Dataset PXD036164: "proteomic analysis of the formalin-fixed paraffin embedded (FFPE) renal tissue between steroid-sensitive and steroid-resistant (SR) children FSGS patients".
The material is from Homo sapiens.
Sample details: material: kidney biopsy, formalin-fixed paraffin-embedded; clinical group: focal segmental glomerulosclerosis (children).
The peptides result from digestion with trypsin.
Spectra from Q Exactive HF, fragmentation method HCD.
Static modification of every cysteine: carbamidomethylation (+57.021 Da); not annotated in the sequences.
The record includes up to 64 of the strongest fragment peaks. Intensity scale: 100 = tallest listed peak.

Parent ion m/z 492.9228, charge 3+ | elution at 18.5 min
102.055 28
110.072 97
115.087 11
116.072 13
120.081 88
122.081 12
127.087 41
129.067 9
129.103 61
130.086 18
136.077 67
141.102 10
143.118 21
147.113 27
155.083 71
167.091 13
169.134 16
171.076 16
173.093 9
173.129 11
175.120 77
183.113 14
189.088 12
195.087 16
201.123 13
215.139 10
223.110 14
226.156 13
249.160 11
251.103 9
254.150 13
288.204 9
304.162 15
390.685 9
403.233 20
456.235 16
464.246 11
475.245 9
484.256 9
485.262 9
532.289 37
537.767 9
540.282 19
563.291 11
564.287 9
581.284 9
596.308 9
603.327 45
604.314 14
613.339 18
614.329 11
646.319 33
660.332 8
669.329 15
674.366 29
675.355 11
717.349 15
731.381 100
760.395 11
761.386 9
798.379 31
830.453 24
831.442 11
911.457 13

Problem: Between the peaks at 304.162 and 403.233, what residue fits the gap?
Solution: The separation is 99.071, consistent with valine (V) at residue mass 99.068.

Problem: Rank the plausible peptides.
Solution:
1) KQIDQFANEVER (confidence 0.99)

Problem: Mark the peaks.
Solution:
imm(F): 120.081
y1: 175.120
y5: 646.319
imm(E): 102.055
y3: 403.233
b5: 613.339
y6: 717.349
y2: 304.162
b8-H2O^2+: 464.246
b7: 831.442
b6: 760.395
b5-NH3: 596.308
b9^2+: 537.767

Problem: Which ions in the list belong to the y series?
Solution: y1, y2, y3, y5 and y6.

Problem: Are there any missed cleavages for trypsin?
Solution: 1 (after K1).